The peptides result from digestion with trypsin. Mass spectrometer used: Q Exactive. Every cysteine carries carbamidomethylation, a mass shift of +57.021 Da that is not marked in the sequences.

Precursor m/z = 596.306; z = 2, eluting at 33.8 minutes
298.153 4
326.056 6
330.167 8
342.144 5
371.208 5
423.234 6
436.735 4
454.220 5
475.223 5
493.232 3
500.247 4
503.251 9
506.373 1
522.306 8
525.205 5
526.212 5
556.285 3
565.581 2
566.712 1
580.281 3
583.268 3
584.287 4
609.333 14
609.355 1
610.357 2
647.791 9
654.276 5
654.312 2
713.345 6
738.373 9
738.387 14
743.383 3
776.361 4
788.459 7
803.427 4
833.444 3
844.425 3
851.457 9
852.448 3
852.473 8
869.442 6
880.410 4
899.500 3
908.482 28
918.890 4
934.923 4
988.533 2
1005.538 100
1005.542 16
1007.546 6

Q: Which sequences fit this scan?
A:
  DAPGLESYLAR	firm, 99%

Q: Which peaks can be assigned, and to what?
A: {"522.306": "y4+", "609.333": "y5+", "738.373": "y6+", "851.457": "y7+", "908.482": "y8+", "1005.538": "y9+", "583.268": "b6+", "833.444": "y7-H2O+", "330.167": "internal-LES"}